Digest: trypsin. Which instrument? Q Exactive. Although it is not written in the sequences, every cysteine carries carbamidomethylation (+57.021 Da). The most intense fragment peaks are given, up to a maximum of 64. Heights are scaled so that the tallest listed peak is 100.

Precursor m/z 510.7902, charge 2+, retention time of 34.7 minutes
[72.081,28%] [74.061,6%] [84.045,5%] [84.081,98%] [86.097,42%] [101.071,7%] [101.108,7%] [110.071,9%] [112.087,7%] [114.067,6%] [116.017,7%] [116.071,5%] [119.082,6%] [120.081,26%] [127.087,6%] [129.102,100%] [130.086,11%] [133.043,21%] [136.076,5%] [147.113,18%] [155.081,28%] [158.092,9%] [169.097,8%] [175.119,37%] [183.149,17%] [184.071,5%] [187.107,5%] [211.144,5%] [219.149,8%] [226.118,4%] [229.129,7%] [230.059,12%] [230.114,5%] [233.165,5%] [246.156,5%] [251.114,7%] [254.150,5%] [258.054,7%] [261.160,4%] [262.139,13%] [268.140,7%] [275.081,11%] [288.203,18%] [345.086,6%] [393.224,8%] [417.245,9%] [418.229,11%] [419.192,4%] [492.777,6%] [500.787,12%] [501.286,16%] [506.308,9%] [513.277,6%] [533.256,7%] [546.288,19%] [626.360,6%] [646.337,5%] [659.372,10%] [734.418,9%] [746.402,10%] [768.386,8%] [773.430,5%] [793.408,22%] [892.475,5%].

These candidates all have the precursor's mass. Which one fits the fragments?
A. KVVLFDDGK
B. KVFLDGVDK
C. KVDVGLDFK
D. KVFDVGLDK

B.

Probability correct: 99%
Ions assigned: imm. V 72.08; imm. K-NH3 84.08; imm. L/I 86.10; a1+ 101.11; imm. F 120.08; y1-H2O+ 129.10; y1-NH3+ 130.09; y1+ 147.11; b2-NH3+ 211.14; y2+ 262.14; y4+ 418.23; y5+ 533.26; y6+ 646.34; y7+ 793.41; y8+ 892.48